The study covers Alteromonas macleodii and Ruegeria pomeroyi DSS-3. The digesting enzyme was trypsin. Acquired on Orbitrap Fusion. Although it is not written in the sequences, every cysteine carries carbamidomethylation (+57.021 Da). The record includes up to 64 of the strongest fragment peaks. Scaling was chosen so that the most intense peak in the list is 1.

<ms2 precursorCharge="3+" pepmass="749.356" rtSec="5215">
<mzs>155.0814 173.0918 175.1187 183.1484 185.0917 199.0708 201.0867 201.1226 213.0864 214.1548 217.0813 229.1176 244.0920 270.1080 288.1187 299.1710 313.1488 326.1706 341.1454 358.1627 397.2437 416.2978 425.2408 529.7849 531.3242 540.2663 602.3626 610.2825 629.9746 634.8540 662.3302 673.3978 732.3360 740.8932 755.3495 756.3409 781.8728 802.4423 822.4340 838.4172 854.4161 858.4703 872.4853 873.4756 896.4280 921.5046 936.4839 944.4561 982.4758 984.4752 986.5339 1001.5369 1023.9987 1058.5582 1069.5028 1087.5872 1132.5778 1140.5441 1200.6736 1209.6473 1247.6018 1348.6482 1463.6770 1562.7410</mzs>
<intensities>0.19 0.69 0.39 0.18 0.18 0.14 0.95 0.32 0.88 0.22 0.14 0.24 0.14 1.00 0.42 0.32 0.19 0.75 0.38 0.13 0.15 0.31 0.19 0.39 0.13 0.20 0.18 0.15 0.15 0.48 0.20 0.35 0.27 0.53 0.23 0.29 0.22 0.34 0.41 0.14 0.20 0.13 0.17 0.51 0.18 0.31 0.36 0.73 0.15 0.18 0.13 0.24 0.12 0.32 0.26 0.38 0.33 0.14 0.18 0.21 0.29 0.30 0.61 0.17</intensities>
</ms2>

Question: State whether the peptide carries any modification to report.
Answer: None.

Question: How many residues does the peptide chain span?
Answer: The peptide is 21 residues long.

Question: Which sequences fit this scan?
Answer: {"AESAPDLVDTDMQAEAADKIR": "99%"}

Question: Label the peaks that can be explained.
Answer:
175.12,y1+
416.30,y3+
531.32,y4+
602.36,y5+
673.40,y6+
802.44,y7+
873.48,y8+
1001.54,y9+
1132.58,y10+
1247.60,y11+
1348.65,y12+
1463.68,y13+
732.34,y13++
1562.74,y14+
781.87,y14++
838.42,y15++
944.46,y17++
201.09,b2+
288.12,b3+
270.11,b3-H2O+
341.15,b4-H2O+
173.09,a2+
185.09,int(PD-CO)
199.07,int(ES-H2O)
201.12,int(DL-CO)
213.09,int(PD)
217.08,int(ES)
229.12,int(DL)
326.17,int(PDL)
425.24,int(PDLV)
540.27,int(PDLVD)

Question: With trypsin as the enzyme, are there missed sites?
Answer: Missed after K19; count 1.